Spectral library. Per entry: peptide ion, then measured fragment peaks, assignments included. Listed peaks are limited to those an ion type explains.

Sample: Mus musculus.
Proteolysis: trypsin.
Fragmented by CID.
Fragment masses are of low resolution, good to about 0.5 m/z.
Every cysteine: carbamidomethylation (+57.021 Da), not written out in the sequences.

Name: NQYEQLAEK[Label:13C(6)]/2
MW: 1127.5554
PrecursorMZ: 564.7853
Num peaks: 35
226.15 15 b2-17
243.19 25 b2
264.18 3 y2-18
282.17 8 y2
353.27 13 y3
354.21 2 y3 iso1
389.14 2 b3-17
406.19 14 b3
407.14 3 b3 iso1
466.22 9 y4
467.20 2 y4 iso1
518.21 2 b4-17
535.19 5 b4
536.16 2 b4 iso1
555.73 3 prec-18(2+)
594.32 11 y5
595.31 3 y5 iso1
663.25 2 b5
705.38 3 y6-18
723.38 27 y6
724.38 9 y6 iso1
759.29 3 b6-17
760.28 1 b6-17 iso1
776.25 4 b6
777.17 2 b6 iso1
830.36 4 b7-17
831.36 2 b7-17 iso1
847.40 4 b7
848.36 2 b7 iso1
868.38 3 y7-18
886.51 100 y7
887.47 38 y7 iso1
959.37 3 b8-17
976.36 3 b8
977.46 2 b8 iso1
Match probability: 0.99

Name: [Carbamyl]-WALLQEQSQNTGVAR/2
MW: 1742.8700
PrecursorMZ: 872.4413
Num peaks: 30
301.15 31 b2
402.18 19 y4
414.16 29 b3
503.26 48 y5
527.32 37 b4
599.24 11 y6-18
617.29 61 y6
618.41 16 y6 iso1
745.30 31 y7
758.15 29 y14(2+)
784.55 15 b6
785.37 10 b6 iso1
832.31 19 y8
863.76 100 prec-18(2+)
960.29 10 y9
999.41 34 b8
1089.62 16 y10
1090.51 12 y10 iso1
1127.58 10 b9
1217.60 22 y11
1241.51 16 b10
1242.52 10 b10 iso1
1312.64 11 y12-18
1330.80 10 y12
1342.73 20 b11
1343.60 11 b11 iso1
1381.74 15 b12-18
1480.79 13 b13-18
1498.91 46 b13
1499.74 32 b13 iso1
Match probability: 0.90